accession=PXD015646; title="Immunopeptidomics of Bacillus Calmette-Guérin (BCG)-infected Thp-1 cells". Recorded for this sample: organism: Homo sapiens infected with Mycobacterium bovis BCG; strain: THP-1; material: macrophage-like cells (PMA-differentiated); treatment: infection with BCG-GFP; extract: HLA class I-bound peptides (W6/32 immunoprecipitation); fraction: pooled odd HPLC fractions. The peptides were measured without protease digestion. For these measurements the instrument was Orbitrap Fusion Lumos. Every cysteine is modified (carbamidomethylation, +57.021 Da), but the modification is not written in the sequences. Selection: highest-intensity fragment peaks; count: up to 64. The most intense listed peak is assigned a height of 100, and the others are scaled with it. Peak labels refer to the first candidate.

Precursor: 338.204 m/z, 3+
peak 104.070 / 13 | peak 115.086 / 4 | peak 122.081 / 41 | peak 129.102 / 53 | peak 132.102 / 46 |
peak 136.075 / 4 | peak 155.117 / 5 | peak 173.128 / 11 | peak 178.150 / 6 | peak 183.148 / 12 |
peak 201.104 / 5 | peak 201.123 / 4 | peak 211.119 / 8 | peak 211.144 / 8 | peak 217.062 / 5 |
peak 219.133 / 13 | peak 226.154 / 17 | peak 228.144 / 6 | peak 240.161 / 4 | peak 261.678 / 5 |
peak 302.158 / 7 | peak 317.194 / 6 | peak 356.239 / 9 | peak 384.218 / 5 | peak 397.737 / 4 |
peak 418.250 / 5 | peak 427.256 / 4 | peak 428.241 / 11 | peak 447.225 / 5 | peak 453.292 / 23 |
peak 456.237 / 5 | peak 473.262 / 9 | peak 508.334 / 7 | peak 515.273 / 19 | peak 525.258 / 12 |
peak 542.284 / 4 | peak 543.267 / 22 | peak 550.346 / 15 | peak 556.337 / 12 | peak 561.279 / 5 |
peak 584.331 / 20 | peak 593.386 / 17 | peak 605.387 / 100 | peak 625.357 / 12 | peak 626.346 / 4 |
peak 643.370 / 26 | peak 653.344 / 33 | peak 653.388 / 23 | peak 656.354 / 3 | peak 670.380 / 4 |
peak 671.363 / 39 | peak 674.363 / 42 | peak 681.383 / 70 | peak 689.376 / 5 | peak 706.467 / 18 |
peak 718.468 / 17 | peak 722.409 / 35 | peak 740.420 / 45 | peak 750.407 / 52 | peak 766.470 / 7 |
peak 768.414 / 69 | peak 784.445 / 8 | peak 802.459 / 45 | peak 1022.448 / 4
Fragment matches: y1 (132.102), y2 (219.133), y4 (447.225), y6 (674.363), y7 (802.459), b2 (211.144), b7 2+ (397.737), y2-H2O (201.123), y6-H2O (656.354), y7-H2O (784.445), a2 (183.148)
Sequences that fit:
- LPKARPMSL [99%]
Mods: none
Chemical formula: C45H81N13O11S
Calculated monoisotopic mass: 1011.5899 Da
Explained intensity: 17%
Backbone bonds with an ion: 5 of 8
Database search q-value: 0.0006
Protein: Condensin-2 complex subunit D3 (NCAPD3, P42695)
Protein positions: 1341-1349
Precursor neutral mass: 1011.590 Da
Order not fixed by the main ion series: L1-P2, A4-R5, P6-M7